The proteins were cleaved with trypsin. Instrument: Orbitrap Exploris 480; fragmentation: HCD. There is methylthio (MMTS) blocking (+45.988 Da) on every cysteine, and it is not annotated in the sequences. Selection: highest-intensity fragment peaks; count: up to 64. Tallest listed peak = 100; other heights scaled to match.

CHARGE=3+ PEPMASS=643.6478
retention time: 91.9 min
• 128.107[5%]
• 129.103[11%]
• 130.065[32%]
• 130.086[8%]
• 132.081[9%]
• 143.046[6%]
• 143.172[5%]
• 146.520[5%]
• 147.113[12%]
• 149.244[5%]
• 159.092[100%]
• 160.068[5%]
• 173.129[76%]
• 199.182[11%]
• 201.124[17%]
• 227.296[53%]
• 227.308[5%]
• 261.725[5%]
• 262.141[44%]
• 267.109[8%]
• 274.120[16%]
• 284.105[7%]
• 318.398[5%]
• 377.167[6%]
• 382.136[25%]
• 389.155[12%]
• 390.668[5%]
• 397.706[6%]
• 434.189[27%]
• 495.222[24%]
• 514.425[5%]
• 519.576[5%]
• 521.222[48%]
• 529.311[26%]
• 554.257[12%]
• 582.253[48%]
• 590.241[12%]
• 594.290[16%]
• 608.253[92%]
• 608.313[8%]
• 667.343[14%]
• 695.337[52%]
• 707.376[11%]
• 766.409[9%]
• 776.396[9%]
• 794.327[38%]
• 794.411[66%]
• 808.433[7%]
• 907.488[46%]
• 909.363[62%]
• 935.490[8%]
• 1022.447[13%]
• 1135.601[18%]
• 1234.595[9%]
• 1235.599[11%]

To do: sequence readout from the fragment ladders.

Precursor neutral mass is 1927.922 Da (m/z 643.6478, charge state 3+).

y series read C-terminus first; origin at water plus a proton (19.018):
y1 147.113: +128.095 = K
y2 262.141: +115.028 = D
y3 377.167: +115.026 = D
y4 434.189: +57.022 = G
y5 521.222: +87.033 = S
y6 608.253: +87.031 = S
y7 794.327: +186.074 = W
y8 909.363: +115.036 = D
y9 1022.447: +113.084 = L/I
y11 1234.595: +212.148 = tentatively L/I + V, order unknown
What remains between the final y ion and the whole peptide (MH+)? 694.33 = a stretch that the mass alone does not identify

b ions: N-terminus first, starting mass one proton (1.007):
b2 201.124: +200.117 = tentatively L/I + S, or T + V, order unknown
b ion 582.253: +381.129 = a stretch that the mass alone does not identify
b ion 695.337: +113.084 = L/I
b ion 794.411: +99.074 = V
b ion 907.488: +113.077 = L/I
b ion 1135.601: +228.113 = tentatively D + L/I, or E + V, or M + P, order unknown

The steps fix (200.117 Da)(381.129 Da)LVLLDWSSGDDK, where a mass stands for residues that they leave open. Any L could be I.

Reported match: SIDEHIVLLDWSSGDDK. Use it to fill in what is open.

SI weighs 200.116, for the gap of 200.117.
DEH weighs 381.128, for the gap of 381.129.
Calculated mass 1927.916 Da; observed 1927.922 Da.

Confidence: 0.99
Explained peaks:
m/z 159.092: W immonium
m/z 608.253: y6
m/z 173.129: a2
m/z 794.411: b7
m/z 909.363: y8
m/z 695.337: b6
m/z 582.253: b5
m/z 521.222: y5
m/z 907.488: b8
m/z 262.141: y2
m/z 794.327: y7
m/z 434.189: y4
m/z 382.136: int. DEH
m/z 495.222: int. IDEH
m/z 1135.601: b10
m/z 201.124: b2
m/z 274.120: int. WS
m/z 667.343: a6
m/z 1022.447: y9
m/z 554.257: a5
m/z 590.241: y6-H2O
m/z 147.113: y1
m/z 389.155: y7-NH3²⁺
m/z 129.103: y1-H2O
m/z 1235.599: y11 M+1
m/z 1234.595: y11
m/z 776.396: b7-H2O
m/z 766.409: a7
m/z 130.086: y1-NH3
m/z 267.109: int. EH
m/z 377.167: y3
m/z 397.706: b7²⁺